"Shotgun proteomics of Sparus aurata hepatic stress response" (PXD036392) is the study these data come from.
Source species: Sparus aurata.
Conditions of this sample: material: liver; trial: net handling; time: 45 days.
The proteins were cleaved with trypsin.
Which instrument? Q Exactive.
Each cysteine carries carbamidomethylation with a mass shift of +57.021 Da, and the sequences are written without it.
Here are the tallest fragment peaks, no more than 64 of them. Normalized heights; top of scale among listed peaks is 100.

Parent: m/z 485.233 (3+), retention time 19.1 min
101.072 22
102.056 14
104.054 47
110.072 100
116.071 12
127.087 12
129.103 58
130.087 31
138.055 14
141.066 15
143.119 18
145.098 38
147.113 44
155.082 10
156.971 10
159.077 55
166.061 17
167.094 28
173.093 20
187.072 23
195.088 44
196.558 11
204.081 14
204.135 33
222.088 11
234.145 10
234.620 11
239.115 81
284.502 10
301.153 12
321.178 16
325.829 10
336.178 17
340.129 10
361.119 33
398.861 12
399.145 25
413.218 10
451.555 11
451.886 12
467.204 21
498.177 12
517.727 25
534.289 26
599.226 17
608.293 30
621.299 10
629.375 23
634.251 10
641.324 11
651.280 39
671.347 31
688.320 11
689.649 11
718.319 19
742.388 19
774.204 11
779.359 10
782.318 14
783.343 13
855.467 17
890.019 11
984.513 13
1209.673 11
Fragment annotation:
147.113: y1
234.145: y2
321.178: y3
534.289: y5
671.347: y6
336.178: y6^2
742.388: y7
855.467: y8
984.513: y9
608.293: y11^2
451.555: y12^3
239.115: b2
399.145: b3
599.226: b5
783.343: b7
517.727: b9^2
129.103: y1-H2O
130.087: y1-NH3
301.153: internal NVS
361.119: internal CAE
498.177: internal HCAE
102.056: immonium E
110.072: immonium H
451.886: y12^3 13C
Proposed peptide: THCAEIAHNVSSK (firm)
PTMs: only the fixed ones
Molecular formula: C59H96N20O21S
Bond coverage: 12 of 12
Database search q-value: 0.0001
Protein's organism: Sparus aurata
Observed mass: 1452.677 Da
Residues whose order the peaks leave open: none